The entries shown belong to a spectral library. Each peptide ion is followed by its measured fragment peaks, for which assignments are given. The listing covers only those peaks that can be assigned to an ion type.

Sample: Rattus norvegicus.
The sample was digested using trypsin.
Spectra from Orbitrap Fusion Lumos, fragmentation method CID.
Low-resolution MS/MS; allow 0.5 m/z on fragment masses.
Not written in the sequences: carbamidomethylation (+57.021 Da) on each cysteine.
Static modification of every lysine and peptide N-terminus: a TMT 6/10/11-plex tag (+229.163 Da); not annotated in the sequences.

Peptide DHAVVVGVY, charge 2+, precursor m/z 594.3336
peak 281.1 2.3 y2
peak 338.2 2.3 y3
peak 376.2 11.2 b5++
peak 425.8 11.8 b6++
peak 437.2 4.7 y4
peak 454.3 100.0 a2
peak 503.8 58.2 b8++
peak 536.3 2.7 y5
peak 585.3 8.0 precursor-H2O++
peak 652.3 7.9 b4
peak 751.4 11.7 b5
peak 850.5 11.9 b6
peak 907.5 5.3 b7
Conf.: 0.99